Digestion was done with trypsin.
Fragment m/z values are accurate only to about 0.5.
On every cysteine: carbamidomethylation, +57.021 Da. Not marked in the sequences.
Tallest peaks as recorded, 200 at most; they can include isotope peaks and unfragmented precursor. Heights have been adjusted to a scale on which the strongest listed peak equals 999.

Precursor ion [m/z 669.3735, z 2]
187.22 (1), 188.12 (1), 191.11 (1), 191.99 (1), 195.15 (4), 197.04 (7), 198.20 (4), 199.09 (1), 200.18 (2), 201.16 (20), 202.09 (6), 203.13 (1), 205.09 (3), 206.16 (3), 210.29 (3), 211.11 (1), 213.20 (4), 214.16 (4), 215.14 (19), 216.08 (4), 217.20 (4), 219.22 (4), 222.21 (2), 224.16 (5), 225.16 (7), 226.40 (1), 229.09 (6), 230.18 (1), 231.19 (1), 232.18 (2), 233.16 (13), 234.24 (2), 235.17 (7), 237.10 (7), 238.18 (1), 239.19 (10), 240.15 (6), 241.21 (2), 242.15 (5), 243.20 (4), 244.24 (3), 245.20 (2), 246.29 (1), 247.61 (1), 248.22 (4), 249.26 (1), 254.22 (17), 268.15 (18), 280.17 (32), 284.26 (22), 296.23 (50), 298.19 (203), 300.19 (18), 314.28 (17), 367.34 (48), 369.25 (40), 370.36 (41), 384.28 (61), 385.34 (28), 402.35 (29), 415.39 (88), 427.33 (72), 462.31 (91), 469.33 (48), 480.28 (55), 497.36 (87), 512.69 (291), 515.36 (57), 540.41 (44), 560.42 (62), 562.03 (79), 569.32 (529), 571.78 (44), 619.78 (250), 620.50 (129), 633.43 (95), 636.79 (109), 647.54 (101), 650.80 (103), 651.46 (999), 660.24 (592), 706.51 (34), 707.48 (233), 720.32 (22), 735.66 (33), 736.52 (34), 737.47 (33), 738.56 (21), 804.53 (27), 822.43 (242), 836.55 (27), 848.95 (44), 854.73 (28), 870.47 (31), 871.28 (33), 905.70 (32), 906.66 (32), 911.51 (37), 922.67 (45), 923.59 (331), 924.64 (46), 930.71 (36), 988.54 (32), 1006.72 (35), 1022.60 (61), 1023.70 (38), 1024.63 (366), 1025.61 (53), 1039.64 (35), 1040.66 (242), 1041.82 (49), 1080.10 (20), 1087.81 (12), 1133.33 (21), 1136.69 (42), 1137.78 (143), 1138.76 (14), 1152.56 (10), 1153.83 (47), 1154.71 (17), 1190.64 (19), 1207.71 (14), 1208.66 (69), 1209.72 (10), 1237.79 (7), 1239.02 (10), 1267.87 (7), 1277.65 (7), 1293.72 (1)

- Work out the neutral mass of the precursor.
  1336.732 Da, the result of (m/z minus 1.00728) times 2.

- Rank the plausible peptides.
  VTITTDSGK[Label:13C(6)15N(2)]EIR[Label:13C(6)15N(4)]
Est. probability: 0.99
Alternative assignments: n/a

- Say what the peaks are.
  * 660.24 = prec-H2O++
* 569.32 = y10++
* 1024.63 = y9
* 923.59 = y8
* 619.78 = y11++
* 1040.66 = b10
* 822.43 = y7
* 707.48 = y6
* 298.19 = y2
* 1137.78 = y10
* 620.50 = y5
* 462.31 = y8++
* 415.39 = b4
* 427.33 = y3
* 1022.60 = b10-H2O
* 1025.61 = y9 isotope
* 296.23 = b3-H2O
* 1041.82 = b10 isotope
* 1153.83 = b11
* 924.64 = y8 isotope
* 1136.69 = b11-NH3
* 911.51 = b9
* 804.53 = y7-H2O
* 201.16 = b2
* 1154.71 = b11 isotope
* 1138.76 = y10 isotope

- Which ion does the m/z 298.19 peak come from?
  m/z 298.19, ion y2, the last 2 residues (IR), charge 1+.